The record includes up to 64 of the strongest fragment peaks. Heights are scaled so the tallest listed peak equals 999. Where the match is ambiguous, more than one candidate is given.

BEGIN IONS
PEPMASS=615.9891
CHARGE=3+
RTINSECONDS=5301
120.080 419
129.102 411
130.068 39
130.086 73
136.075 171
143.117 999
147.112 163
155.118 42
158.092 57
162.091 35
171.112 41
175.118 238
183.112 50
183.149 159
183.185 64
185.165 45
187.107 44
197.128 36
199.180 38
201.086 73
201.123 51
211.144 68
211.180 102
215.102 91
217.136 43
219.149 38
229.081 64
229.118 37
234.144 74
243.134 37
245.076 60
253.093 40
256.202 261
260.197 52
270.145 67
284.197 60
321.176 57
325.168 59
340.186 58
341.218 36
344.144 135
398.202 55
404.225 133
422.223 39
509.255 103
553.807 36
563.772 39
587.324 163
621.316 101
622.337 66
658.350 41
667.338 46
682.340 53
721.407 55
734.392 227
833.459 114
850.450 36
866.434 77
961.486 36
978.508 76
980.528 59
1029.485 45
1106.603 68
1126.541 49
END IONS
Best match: (+26)-KDPATQQAFVFGQNLR 55% or something unlisted 45%
Ions assigned:
* 120.080 = imm(F)
* 155.118 = b1
* 158.092 = y1-NH3
* 175.118 = y1
* 270.145 = b2
* 325.168 = b6-H2O++
* 398.202 = b7++
* 587.324 = y5
* 621.316 = b11-H2O++
* 667.338 = b6
* 734.392 = y6
* 833.459 = y7
* 866.434 = b8
* 980.528 = y8

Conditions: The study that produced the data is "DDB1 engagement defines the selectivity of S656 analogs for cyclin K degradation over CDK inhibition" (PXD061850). Source species: Homo sapiens. Sample conditions: strain: OCI-AML5; material: cells. Cleavage enzyme: trypsin. MS2 spectra: HCD, acquired on Q Exactive HF.